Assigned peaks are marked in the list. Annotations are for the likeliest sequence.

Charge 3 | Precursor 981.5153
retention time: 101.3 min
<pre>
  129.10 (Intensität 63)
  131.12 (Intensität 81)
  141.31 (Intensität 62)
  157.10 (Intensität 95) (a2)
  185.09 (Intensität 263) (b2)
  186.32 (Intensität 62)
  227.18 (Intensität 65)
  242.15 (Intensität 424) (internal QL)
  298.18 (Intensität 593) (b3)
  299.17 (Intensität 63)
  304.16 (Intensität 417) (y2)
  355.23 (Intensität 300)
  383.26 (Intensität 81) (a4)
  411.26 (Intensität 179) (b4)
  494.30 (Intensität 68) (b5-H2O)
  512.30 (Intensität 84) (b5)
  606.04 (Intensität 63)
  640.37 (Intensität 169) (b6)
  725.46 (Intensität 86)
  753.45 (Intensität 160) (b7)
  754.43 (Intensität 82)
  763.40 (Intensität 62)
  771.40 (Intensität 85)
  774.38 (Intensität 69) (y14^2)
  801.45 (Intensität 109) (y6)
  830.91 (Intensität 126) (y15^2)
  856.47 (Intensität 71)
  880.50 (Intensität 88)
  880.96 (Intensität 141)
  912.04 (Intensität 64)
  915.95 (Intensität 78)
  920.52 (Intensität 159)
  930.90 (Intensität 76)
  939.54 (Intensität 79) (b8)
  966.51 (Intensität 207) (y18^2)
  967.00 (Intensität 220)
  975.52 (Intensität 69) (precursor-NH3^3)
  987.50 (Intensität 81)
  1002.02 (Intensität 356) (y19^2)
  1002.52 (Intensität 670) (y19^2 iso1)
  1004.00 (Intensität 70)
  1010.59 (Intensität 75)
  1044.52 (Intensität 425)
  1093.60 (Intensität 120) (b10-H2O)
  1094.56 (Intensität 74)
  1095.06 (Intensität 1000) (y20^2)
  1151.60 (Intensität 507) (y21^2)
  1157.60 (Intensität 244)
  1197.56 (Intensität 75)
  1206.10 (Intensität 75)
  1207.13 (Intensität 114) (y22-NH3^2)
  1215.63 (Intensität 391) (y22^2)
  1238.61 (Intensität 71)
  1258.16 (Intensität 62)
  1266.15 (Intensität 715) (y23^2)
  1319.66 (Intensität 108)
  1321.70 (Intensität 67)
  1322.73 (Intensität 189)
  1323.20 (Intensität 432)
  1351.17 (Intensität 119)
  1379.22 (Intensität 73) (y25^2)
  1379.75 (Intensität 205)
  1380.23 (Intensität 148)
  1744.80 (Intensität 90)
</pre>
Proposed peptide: SPLLTQLWATAVLGSLSGTEDIRIDER isolated at M+1
Confidence in the match: 90%
Alternatives: -
Elemental formula: C129H213N35O43
Calculated mass: 2940.5557 Da
Bond coverage: 12 of 26
Organism: Homo sapiens
Precursor neutral mass: 2941.524 Da (M+1 peak)

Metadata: The material is from Homo sapiens. The proteins were cleaved with trypsin. How were the ions fragmented? By HCD.